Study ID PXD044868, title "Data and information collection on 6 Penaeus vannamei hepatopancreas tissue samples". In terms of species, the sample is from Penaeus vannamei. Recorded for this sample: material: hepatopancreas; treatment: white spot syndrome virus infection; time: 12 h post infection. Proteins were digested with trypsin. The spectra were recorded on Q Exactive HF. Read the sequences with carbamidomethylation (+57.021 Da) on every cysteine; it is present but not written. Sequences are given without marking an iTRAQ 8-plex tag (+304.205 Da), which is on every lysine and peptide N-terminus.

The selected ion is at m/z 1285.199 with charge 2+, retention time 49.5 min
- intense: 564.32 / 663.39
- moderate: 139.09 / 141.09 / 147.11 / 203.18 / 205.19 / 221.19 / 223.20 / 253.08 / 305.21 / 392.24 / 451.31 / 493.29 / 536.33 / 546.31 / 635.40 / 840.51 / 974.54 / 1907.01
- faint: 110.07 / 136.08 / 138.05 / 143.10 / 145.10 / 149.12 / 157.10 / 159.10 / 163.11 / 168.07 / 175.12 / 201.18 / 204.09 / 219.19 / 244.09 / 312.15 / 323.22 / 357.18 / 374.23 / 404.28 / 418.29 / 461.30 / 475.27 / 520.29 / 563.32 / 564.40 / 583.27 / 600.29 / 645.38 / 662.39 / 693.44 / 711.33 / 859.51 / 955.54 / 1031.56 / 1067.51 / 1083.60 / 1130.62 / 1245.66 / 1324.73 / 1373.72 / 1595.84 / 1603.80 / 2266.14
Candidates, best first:
1. STAVPVN[+0.9840]GVDQLQDFELK: secure
PTMs: deamidation on N7
Chemical formula: C100[13C]14H185N27[15N]2O37
Calculated mass: 2568.3897 Da
Cleavages seen: 16 of 17
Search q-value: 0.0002
Protein: Putative cadherin-23-like (C7M84_004532, A0A3R7QF57)
Species: Penaeus vannamei
Measured neutral mass: 2568.383 Da
Residues the ladder does not order: P5-V6
Peak annotations: 157.10 = internal GV | 244.09 = internal DQ | 312.15 = internal PVN[+0.9840] | 357.18 = internal DQL | 392.24 = b1 | 451.31 = y1 | 475.27 = b2-H2O | 493.29 = b2 | 536.33 = a3 | 546.31 = b3-H2O | 564.32 = b3 | 564.40 = y2 | 583.27 = internal PVN[+0.9840]GVD | 635.40 = a4 | 645.38 = b4-H2O | 663.39 = b4 | 693.44 = y3 | 840.51 = y4 | 859.51 = b6 | 955.54 = y5 | 974.54 = b7 | 1031.56 = b8 | 1083.60 = y6 | 1130.62 = b9 | 1245.66 = b10 | 1324.73 = y8 | 1373.72 = b11 | 1595.84 = y11 | 1907.01 = y14